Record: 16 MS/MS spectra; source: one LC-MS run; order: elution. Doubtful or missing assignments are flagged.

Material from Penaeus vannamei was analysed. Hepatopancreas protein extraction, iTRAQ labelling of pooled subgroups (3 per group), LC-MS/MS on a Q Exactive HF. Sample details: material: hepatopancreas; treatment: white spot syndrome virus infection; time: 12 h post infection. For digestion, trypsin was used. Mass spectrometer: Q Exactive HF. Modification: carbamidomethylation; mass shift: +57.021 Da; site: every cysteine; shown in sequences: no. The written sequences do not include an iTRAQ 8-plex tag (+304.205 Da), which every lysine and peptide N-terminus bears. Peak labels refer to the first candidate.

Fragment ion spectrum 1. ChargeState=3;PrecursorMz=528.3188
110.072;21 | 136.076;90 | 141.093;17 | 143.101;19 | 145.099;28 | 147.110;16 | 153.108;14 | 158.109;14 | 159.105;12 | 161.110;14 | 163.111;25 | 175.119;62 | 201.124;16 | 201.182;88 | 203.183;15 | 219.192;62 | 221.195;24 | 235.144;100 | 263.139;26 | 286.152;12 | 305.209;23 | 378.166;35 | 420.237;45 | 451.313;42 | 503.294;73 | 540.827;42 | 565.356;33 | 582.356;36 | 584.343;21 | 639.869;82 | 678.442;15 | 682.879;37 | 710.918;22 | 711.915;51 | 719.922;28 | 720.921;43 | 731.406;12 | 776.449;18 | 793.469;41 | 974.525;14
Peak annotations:
mz,ion
175.119,y1
503.294,y4
731.406,y6
582.356,y7++
420.237,b1
540.827,b4++
584.343,b5++
286.152,y2-NH3
ID: DKLDSIQR
Confidence: almost certain, 99%
Calculated mass: 1581.9300 Da; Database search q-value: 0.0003; Species: Penaeus vannamei; Order not fixed by the main ion series: L3-D4, I6-Q7

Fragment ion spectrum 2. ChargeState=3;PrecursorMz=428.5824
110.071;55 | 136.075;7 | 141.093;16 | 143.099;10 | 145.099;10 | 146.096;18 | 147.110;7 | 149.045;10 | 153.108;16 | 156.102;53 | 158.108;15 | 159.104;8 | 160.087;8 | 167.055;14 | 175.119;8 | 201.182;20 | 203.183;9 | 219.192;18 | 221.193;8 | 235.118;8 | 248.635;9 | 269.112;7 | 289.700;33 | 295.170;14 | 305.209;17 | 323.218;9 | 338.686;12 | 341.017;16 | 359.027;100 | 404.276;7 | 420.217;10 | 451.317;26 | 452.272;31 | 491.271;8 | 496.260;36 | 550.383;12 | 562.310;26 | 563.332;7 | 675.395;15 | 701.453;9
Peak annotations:
mz,ion
175.119,y1
496.260,y4
248.635,y4++
491.271,b2
562.310,b3
675.395,b4
110.071,H immonium
305.209,cleaved tag
ID: EGALIPHSR
Confidence: almost certain, 99%
Calculated mass: 1282.7300 Da; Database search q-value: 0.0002; Order not fixed by the main ion series: E1-G2, P6-S8

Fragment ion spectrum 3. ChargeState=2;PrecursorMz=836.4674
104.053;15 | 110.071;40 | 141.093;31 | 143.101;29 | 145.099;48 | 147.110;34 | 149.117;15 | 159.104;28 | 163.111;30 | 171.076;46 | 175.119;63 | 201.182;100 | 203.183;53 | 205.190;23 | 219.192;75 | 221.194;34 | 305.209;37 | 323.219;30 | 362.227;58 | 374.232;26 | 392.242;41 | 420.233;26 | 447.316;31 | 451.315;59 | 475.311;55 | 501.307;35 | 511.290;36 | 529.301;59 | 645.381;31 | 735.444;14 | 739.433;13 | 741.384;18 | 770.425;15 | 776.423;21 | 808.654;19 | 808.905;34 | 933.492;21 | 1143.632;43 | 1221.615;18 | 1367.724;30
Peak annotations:
mz,ion
451.315,y1
770.425,y4
933.492,y5
1143.632,y7
392.242,b1
529.301,b2
739.433,b4
1221.615,b8
511.290,b2-H2O
501.307,a2
110.071,H immonium
305.209,cleaved tag
ID: SHPIYGFDK
Confidence: almost certain, 99%
Calculated mass: 1670.9242 Da; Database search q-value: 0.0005; Order not fixed by the main ion series: P3-I4, G6-D8

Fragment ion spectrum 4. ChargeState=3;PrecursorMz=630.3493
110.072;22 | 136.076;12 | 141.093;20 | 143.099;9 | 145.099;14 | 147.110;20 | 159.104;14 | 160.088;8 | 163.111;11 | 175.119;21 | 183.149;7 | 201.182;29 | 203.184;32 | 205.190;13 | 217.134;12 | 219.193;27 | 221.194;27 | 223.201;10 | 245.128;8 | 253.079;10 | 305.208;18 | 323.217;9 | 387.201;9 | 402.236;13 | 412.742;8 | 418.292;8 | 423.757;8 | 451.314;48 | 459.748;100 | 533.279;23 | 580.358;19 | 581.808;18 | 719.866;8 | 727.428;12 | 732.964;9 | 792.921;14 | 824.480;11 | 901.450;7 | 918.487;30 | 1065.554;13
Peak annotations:
mz,ion
451.314,y1
580.358,y2
727.428,y3
824.480,y4
412.742,y4++
402.236,b4++
918.487,b5
459.748,b5++
1065.554,b6
533.279,b6++
581.808,b7++
719.866,b9++
901.450,b5-NH3
217.134,int. FP-CO
245.128,int. FP
ID: NRVEDFPFEK
Confidence: almost certain, 99%
Calculated mass: 1888.0304 Da; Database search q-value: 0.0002; Species: Penaeus vannamei; Order not fixed by the main ion series: N1-E4

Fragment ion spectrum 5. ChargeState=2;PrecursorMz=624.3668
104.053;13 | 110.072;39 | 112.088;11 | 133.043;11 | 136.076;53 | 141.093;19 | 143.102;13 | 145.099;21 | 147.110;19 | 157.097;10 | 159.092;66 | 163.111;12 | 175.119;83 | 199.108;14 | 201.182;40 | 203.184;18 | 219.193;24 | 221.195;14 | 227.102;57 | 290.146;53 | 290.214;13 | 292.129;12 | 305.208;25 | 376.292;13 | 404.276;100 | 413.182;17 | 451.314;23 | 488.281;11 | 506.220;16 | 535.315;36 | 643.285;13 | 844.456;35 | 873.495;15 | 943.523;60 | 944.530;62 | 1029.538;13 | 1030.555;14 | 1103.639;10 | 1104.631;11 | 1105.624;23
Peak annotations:
mz,ion
175.119,y1
488.281,y4
844.456,y7
404.276,b1
376.292,a1
112.088,R-NH3 immonium
ID: VVQEALER
Confidence: highly likely, 90%
Calculated mass: 1246.7188 Da; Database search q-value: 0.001; Species: Penaeus vannamei; Order not fixed by the main ion series: V2-E4, A5-E7

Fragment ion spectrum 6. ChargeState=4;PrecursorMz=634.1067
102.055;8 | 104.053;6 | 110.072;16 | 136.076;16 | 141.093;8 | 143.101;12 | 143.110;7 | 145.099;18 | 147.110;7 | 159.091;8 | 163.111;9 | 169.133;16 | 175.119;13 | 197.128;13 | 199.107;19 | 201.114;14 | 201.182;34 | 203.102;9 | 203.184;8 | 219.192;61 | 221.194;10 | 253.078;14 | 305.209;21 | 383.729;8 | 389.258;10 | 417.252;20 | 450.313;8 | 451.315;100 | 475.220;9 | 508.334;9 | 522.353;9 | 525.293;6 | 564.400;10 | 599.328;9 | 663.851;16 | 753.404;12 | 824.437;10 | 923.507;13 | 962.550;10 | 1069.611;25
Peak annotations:
mz,ion
451.315,y1
564.400,y2
753.404,y11-NH3++
383.729,b5-H2O++
475.220,int. PVYD
102.055,E immonium
110.072,H immonium
136.076,Y immonium
ID: HAVATINGQEVPVYDAIK
Confidence: about even, 60%

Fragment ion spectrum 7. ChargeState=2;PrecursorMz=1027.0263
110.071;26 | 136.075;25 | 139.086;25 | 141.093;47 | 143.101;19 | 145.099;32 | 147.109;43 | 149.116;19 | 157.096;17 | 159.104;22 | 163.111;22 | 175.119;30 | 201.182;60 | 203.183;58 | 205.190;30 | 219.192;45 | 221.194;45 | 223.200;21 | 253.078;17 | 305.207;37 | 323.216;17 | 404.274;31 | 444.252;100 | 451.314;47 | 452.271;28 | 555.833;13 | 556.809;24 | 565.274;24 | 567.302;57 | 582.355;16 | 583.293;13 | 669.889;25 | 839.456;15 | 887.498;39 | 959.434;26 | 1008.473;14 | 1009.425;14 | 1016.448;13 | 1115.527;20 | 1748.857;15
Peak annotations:
mz,ion
451.314,y1
582.355,y2
839.456,y5
452.271,b1
567.302,b2
959.434,b6
1016.448,b7
1115.527,b8
136.075,Y immonium
ID: FDYGGDGVVGAEMK
Confidence: almost certain, 99%
Calculated mass: 2052.0448 Da; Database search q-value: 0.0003; Species: Penaeus vannamei; Order not fixed by the main ion series: Y3-D6, G10-E12

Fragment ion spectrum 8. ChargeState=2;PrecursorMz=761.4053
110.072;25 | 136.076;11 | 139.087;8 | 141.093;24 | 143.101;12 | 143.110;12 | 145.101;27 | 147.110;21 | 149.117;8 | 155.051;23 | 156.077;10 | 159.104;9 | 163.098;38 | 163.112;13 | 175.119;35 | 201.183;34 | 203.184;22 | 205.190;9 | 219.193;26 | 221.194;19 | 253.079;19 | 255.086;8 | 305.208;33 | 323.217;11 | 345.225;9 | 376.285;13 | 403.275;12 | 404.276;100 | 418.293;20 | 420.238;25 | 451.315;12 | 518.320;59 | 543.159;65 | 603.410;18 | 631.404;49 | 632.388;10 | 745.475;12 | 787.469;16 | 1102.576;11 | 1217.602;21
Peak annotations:
mz,ion
175.119,y1
345.225,y3
787.469,y7
1102.576,y10
420.238,b1
ID: DEADSLLEAVR
Confidence: highly likely, 90%
Calculated mass: 1520.7989 Da; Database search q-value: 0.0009; Species: Penaeus vannamei; Order not fixed by the main ion series: E2-D4, S5-E8, A9-V10

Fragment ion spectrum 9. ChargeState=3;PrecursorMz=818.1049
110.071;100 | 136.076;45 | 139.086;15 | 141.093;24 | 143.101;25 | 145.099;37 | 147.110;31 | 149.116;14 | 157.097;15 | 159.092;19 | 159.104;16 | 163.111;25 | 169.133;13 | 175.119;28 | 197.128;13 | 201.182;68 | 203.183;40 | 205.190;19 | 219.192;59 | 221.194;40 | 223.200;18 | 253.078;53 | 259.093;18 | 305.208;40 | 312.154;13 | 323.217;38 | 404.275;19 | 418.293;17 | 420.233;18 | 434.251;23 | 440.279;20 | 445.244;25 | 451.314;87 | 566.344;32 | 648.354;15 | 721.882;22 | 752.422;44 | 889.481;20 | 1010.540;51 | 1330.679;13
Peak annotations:
mz,ion
451.314,y1
566.344,y2
752.422,y3
889.481,y4
445.244,y4++
721.882,y9++
418.293,b1
1010.540,b6
312.154,int. DPV
110.071,H immonium
136.076,Y immonium
159.092,W immonium
ID: LSNYLDPVDELHWDK
Confidence: highly likely, 90%
Calculated mass: 2451.2895 Da; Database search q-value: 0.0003; Species: Penaeus vannamei; Order not fixed by the main ion series: S2-D6, P7-L11

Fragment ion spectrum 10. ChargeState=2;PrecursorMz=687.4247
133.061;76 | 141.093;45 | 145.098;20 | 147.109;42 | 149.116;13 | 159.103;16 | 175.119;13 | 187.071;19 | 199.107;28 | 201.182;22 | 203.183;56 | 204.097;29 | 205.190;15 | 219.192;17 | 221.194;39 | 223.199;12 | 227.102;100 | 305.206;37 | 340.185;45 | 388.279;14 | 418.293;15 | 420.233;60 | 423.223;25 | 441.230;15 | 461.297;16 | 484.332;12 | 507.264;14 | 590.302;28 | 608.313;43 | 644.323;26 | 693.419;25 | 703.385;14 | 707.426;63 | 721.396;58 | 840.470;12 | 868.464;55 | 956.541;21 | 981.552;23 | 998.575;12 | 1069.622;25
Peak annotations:
mz,ion
175.119,y1
484.332,y4
956.541,y8
418.293,b1
ID: IEITELPVR
Confidence: highly likely, 90%
Calculated mass: 1372.8233 Da; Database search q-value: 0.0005; Species: Penaeus vannamei; Order not fixed by the main ion series: E2-E5, L6-V8

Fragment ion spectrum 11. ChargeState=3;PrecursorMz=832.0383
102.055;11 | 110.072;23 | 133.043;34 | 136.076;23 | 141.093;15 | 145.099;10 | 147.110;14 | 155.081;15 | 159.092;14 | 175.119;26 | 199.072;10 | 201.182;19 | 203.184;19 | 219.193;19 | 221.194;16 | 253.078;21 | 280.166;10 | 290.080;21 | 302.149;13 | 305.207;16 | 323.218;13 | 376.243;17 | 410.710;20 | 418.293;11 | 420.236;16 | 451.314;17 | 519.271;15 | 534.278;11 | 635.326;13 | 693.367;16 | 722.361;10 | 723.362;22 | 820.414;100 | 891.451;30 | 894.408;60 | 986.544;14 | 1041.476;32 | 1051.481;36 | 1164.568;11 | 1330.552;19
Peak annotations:
mz,ion
175.119,y1
519.271,y4
723.362,y6
820.414,y7
410.710,y7++
891.451,y8
1051.481,y9
1164.568,y10
420.236,b1
534.278,b2
635.326,b3
722.361,b4
894.408,b6
1041.476,b7
1330.552,b9
155.081,int. PG
290.080,int. CE
302.149,int. PGF
102.055,E immonium
133.043,C(cam) immonium
ID: DNTSGDFCELCAPGFVMNR
Confidence: almost certain, 99%
Calculated mass: 2493.1030 Da; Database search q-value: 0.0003; Species: Penaeus vannamei; Order not fixed by the main ion series: G5-D6, C8-E9, G14-F15, V16-N18

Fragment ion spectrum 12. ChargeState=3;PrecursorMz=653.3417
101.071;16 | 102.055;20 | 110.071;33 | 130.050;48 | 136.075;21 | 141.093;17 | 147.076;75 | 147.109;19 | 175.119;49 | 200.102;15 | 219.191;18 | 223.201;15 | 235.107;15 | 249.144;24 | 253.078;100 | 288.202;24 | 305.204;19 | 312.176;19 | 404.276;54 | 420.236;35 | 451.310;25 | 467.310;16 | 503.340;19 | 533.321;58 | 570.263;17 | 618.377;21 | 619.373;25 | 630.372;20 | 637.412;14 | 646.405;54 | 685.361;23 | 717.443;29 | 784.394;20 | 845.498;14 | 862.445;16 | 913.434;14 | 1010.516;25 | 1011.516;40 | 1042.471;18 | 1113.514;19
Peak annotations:
mz,ion
175.119,y1
312.176,y2
570.263,y4
784.394,y6
913.434,y7
1042.471,y8
1113.514,y9
420.236,b1
533.321,b2
646.405,b3
717.443,b4
845.498,b5
101.071,Q immonium
102.055,E immonium
110.071,H immonium
ID: DLLAQAEETLEEHR
Confidence: almost certain, 99%
Calculated mass: 1957.0059 Da; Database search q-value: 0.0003; Species: Penaeus vannamei; Order not fixed by the main ion series: T9-L10

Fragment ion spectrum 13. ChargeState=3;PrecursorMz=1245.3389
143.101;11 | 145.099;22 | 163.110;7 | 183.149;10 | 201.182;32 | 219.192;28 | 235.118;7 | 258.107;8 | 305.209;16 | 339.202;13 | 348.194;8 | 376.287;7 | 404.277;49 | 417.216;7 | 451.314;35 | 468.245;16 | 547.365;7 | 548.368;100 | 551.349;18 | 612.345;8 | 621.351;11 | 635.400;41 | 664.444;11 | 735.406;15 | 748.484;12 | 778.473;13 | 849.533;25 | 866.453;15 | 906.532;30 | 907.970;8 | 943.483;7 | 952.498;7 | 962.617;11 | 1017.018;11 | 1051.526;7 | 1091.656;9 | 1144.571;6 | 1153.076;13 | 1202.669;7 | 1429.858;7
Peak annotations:
mz,ion
451.314,y1
548.368,y2
635.400,y3
748.484,y4
849.533,y5
962.617,y6
1091.656,y7
1429.858,y10
404.277,b1
551.349,b2
664.444,b3
778.473,b4
906.532,b5
621.351,b8++
735.406,b10++
866.453,b12++
952.498,b14++
1017.018,b15++
1153.076,b18++
612.345,b8-H2O++
907.970,b13-H2O++
943.483,b14-H2O++
1051.526,b16-H2O++
1144.571,b18-NH3++
376.287,a1
235.118,int. PH
258.107,int. QE
339.202,int. PIQ
468.245,int. PIQE
ID: VFINQPHTIDFDTAESANPIQEITLSPK
Confidence: almost certain, 99%
Calculated mass: 3732.9824 Da; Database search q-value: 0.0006; Species: Penaeus vannamei; Order not fixed by the main ion series: P6-T8, I9-D10, F11-D12, T13-A14, S16-N18, P19-Q21

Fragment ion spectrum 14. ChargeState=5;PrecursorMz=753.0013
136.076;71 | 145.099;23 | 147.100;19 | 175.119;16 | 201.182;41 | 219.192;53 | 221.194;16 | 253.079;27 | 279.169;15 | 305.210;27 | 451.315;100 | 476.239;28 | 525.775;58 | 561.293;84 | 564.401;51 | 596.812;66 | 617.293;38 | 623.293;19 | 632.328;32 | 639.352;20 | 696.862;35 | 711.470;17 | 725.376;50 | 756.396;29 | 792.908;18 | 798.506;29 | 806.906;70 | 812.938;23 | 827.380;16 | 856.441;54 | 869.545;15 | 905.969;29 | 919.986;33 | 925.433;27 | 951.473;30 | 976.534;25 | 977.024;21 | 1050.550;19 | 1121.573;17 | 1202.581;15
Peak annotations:
mz,ion
175.119,y1
756.396,y10++
812.938,y11++
919.986,y13++
976.534,y14++
639.352,b5++
696.862,y9-H2O++
136.076,Y immonium
ID: KFYDDNGYVVIDVLTKEETDELSR
Confidence: highly likely, 90%
Calculated mass: 3759.9975 Da; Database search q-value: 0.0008; Species: Penaeus vannamei; Order not fixed by the main ion series: K1-D5, N6-V10, D12-V13, T15-S23

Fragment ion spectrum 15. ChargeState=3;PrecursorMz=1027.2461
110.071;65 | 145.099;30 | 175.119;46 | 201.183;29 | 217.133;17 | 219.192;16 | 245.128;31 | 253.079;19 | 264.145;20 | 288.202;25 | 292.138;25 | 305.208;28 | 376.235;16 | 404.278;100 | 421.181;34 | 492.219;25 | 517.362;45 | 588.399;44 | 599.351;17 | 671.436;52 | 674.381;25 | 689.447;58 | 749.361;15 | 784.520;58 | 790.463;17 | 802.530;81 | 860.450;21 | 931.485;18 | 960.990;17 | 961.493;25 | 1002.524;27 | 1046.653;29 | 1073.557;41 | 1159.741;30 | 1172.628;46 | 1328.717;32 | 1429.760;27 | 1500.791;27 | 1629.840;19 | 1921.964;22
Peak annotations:
mz,ion
175.119,y1
288.202,y2
674.381,y6
860.450,y8
931.485,y9
1002.524,y10
1073.557,y11
1172.628,y12
1328.717,y14
1429.760,y15
1500.791,y16
1629.840,y17
960.990,y20++
404.278,b1
517.362,b2
588.399,b3
689.447,b4
802.530,b5
1046.653,b7
1159.741,b8
790.463,b12++
599.351,y5-H2O
671.436,b4-H2O
784.520,b5-H2O
217.133,int. PF-CO
245.128,int. PF
292.138,int. PGH
421.181,int. PGHE
492.219,int. PGHEA
110.071,H immonium
961.493,y20++ isotope
ID: VIATIPFIPGHEATGVVAAAGEGVTELR
Confidence: almost certain, 99%
Calculated mass: 3078.7020 Da; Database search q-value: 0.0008; Species: Penaeus vannamei; Order not fixed by the main ion series: P6-F7, P9-H11, G15-V16, G21-E22, G23-E26

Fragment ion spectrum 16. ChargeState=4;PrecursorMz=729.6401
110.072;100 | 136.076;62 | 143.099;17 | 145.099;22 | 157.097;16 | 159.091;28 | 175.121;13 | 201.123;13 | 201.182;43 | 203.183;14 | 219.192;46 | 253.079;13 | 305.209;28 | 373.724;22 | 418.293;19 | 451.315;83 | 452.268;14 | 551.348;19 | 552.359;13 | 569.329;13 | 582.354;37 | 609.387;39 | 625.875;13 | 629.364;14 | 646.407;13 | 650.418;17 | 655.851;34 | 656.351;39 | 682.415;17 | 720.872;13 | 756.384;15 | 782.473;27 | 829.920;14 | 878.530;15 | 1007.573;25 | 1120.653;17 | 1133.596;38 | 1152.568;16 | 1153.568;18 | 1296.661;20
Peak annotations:
mz,ion
451.315,y1
552.359,y2
609.387,y3
373.724,y4++
756.384,y11++
829.920,y12++
551.348,b2
650.418,b3
878.530,b5
1007.573,b6
1120.653,b7
629.364,b8++
110.072,H immonium
ID: FVVLDELHFTVDSEFSHGTK
Confidence: almost certain, 99%
Calculated mass: 2914.5326 Da; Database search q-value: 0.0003; Species: Penaeus vannamei; Order not fixed by the main ion series: F1-V2, L4-D5, T10-S16